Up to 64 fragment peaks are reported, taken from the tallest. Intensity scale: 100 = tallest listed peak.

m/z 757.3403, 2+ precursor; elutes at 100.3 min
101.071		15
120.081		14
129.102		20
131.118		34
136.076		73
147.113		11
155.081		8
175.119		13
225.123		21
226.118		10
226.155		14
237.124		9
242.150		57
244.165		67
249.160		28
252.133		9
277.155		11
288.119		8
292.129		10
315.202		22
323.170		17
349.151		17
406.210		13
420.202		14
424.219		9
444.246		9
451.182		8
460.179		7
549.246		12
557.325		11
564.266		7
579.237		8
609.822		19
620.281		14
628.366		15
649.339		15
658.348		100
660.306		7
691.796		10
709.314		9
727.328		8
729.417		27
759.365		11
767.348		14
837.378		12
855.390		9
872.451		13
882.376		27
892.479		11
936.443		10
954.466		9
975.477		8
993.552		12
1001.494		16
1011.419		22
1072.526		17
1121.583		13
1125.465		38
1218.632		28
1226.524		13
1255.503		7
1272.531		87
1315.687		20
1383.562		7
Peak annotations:
175.119,y1
420.202,y3
549.246,y4
620.281,y5
767.348,y6
882.376,y7
1011.419,y8
1125.465,y9
1272.531,y10
242.150,b2
1255.503,y10-NH3
1383.562,y11-NH3
691.796,y11-H2O++
225.123,b2-NH3
101.071,imm(Q)
120.081,imm(F)
Likeliest peptide: IQFNES[+27.9949]FAEMNR (confidence 90%)
PTMs: formylation on S6 | Elemental formula: C65H96N18O22S | Calculated monoisotopic mass: 1512.6667 Da | Cleavages seen: 9 of 11 | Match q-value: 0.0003

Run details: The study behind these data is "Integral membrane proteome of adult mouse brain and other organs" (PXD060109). The sample material stems from Mus musculus. Conditions of this sample: genotype: wild type; material: heart; extract: integral membrane fraction (carbonate-extracted); time: adult. Enzyme: trypsin.